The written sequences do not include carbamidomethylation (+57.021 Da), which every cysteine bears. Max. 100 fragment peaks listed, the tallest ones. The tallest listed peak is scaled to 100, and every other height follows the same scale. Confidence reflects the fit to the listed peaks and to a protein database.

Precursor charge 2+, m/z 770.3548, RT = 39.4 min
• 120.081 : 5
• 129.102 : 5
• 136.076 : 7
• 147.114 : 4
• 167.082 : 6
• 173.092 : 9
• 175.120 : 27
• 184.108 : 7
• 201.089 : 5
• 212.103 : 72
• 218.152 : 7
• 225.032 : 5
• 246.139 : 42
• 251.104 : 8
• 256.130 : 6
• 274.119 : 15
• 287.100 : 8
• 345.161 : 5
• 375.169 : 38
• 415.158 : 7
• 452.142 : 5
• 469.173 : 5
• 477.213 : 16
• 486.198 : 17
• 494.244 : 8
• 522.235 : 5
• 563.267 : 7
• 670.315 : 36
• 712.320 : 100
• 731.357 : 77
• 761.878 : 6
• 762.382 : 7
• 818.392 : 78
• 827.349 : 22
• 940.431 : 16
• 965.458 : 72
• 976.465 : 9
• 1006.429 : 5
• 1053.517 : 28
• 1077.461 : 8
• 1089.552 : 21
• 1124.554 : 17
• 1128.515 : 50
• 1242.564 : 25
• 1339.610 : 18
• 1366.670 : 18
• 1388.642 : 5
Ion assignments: imm F = 120.081; y1-18 = 129.102; imm Y = 136.076; y1 = 147.114; a2 = 173.092; internal PN-28 = 184.108; b2 = 201.089; internal PN = 212.103; y2 = 218.152; internal SPA = 256.130; internal PNY = 375.169; internal PNYF = 522.235; y5 = 563.267; y12(2+) = 670.315; y7 = 731.357; y8 = 818.392; y9 = 965.458; y10 = 1128.515; y11 = 1242.564; y12 = 1339.610
Call: AEPNYFSPASEEAK, almost certain, 99%
PTMs: none
Calculated mass: 1538.6889 Da
Precursor mass error: +4.0 ppm
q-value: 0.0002
Protein: SppA, signal peptide peptidase SppA (sppA, Q57FM2)
Residues: 179-192
Probable co-eluting peptide: DGNQALIDPMGHDR, charge 2, m/z 769.86; its peaks: y1 = 175.120; b3 = 287.100; b4 = 415.158; b5 = 486.198; y6 = 712.320; y7 = 827.349; y8 = 940.431; y9 = 1053.517; y10 = 1124.554

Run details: The sample was taken from Brucella abortus. Proteolysis: trypsin. The measurements were made on Q Exactive.